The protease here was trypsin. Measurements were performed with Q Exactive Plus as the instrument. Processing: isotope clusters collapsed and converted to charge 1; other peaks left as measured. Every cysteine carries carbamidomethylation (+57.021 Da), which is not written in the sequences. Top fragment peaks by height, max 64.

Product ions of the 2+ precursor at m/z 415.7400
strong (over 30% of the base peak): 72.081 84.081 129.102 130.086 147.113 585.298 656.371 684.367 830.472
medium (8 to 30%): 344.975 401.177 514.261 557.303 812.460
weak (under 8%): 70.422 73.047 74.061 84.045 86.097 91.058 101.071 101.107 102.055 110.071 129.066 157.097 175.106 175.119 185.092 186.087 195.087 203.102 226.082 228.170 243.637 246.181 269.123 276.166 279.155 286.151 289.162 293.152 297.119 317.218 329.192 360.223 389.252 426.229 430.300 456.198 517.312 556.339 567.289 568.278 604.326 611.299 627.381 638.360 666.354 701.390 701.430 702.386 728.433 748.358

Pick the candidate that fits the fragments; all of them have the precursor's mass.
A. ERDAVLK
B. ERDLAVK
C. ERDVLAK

Answer B: ERDLAVK. Matched b and y ion counts: 6 for A, 11 for B and 6 for C.

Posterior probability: 99%
Annotation:
mz,ion
830.472,p
585.298,b5
72.081,imm V
147.113,y1
129.102,y1-18
130.086,y1-17
684.367,b6
656.371,a6
84.081,imm K-17
514.261,b4
557.303,a5
401.177,b3
246.181,y2
701.430,y6
84.045,imm E-18
567.289,b5-18
430.300,y4
86.097,imm L/I
269.123,b2-17
101.107,imm K
317.218,y3
666.354,b6-18
286.151,b2
228.170,y2-18
102.055,a1
293.152,b5^2